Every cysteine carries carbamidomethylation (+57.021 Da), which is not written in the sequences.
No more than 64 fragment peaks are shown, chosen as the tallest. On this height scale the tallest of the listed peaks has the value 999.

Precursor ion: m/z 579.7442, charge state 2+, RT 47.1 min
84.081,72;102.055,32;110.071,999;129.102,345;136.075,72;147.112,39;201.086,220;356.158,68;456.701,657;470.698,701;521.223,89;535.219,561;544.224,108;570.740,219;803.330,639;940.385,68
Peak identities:
y3: 356.158
b6: 803.330
b7: 940.385
b7²⁺: 470.698
b8²⁺: 535.219
y2-H2O: 201.086
p-H2O²⁺: 570.740
imm. E: 102.055
imm. H: 110.071
First choice: TRDWEDHEA (90%)
Mods: none | Calculated mass: 1157.4738 Da | Cleavages seen: 3 of 8 | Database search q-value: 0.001 | Species: Pseudomonas putida | Measured neutral mass: 1157.474 Da

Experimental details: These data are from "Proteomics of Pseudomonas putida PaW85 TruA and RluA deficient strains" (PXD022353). The sample analysed here came from Pseudomonas putida KT2440. The sample: strain: PaW85 (KT2440 isogenic); material: whole cells; genotype: truA deletion; medium: M9 glucose + casamino acids; time: mid-log phase. The protein sample was treated with trypsin for digestion. Mass spectrometer used: LTQ Orbitrap XL.